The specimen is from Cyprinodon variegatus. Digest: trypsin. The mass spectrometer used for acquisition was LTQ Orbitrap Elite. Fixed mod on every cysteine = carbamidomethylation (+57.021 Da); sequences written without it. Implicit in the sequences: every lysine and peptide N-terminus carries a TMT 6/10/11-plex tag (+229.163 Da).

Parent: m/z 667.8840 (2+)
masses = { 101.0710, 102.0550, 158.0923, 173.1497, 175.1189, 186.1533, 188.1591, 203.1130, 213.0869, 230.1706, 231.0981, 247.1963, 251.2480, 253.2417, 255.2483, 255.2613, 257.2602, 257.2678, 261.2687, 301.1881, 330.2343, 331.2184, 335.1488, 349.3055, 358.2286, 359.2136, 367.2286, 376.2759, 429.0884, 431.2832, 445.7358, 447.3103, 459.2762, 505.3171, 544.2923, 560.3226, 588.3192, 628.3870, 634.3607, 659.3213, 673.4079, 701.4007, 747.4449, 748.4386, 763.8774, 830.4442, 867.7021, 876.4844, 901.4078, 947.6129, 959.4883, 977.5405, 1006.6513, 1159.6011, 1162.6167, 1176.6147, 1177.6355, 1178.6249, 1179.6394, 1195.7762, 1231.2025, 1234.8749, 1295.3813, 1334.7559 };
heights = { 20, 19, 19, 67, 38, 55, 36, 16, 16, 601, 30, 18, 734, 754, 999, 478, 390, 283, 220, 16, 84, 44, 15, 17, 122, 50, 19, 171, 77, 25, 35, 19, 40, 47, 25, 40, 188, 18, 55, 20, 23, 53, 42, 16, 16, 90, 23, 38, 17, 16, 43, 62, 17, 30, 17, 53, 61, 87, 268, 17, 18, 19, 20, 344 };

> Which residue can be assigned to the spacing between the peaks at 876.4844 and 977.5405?
They sit 101.0561 apart, and that matches threonine (T) (residue mass 101.0477).

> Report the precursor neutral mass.
1333.753 Da = 2 × (m/z − 1.00728).

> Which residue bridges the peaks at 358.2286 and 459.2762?
The residue matching the gap of 101.0476 is threonine (T), residue mass 101.0477.

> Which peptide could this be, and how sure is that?
QTEIEEK (prob. 99%)

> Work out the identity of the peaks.
376.2759 = y1, 505.3171 = y2, 634.3607 = y3, 747.4449 = y4, 876.4844 = y5, 977.5405 = y6, 358.2286 = b1, 459.2762 = b2, 588.3192 = b3, 701.4007 = b4, 830.4442 = b5, 959.4883 = b6, 330.2343 = a1, 431.2832 = a2, 560.3226 = a3, 673.4079 = a4, 1334.7559 = precursor, 101.0710 = Imm-Q, 102.0550 = Imm-E, 230.1706 = tag ion